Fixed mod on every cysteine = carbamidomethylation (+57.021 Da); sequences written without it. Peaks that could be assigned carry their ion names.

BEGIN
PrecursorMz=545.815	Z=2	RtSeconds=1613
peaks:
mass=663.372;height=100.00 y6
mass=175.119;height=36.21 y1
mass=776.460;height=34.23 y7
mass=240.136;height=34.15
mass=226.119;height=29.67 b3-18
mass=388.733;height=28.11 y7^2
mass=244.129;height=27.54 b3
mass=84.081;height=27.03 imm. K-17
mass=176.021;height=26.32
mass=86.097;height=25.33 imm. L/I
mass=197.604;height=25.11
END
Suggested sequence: ATAAISSSVKR
Estimated probability: 90%
Modified residues: none
Formula: C45H83N15O16
Cleavages seen: 4 of 10
Measured neutral mass: 1089.615 Da
Order taken from the database: A1-A3, S6-K10

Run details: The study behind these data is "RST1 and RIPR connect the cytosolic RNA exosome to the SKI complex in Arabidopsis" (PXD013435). Sampled organism(s): Arabidopsis thaliana. Experimental condition: strain: Col-0; material: flower buds. Proteolysis: trypsin. These spectra were measured on Q Exactive.